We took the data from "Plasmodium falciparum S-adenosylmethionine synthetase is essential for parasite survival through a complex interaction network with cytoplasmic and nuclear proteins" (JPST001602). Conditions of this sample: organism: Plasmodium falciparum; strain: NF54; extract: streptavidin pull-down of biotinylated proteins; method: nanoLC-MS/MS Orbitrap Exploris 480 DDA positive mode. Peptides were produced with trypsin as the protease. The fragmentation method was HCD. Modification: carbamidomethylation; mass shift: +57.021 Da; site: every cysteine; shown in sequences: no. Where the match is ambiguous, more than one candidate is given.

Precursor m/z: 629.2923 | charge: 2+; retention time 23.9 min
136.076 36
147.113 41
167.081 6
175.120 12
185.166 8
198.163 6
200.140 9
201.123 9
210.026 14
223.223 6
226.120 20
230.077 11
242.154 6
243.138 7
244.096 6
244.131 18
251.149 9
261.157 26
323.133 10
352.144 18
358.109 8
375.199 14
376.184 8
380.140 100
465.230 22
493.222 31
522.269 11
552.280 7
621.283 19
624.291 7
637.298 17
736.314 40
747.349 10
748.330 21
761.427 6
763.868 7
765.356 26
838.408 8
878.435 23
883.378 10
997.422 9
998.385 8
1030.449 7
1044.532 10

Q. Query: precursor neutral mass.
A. The neutral mass is 1256.570 Da, from (m/z − 1.00728) × 2.

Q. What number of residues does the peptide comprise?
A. 10 residues in total.

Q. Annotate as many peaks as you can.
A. {"y1": 147.113, "y2": 261.157, "y3": 375.199, "y4": 522.269, "y5": 637.298, "y6": 765.356, "y7": 878.435, "b3": 380.140, "b4": 493.222, "b5": 621.283, "b6": 736.314, "b7": 883.378, "b8": 997.422, "y2-NH3": 244.131, "y6-H2O": 747.349, "y6-NH3": 748.330, "a3": 352.144, "a4": 465.230, "internal-HI": 251.149}

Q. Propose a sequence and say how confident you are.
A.
  [Gln->pyro-Glu]-QMHIQDFNNK (secure)

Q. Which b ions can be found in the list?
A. b3, b4, b5, b6, b7 and b8.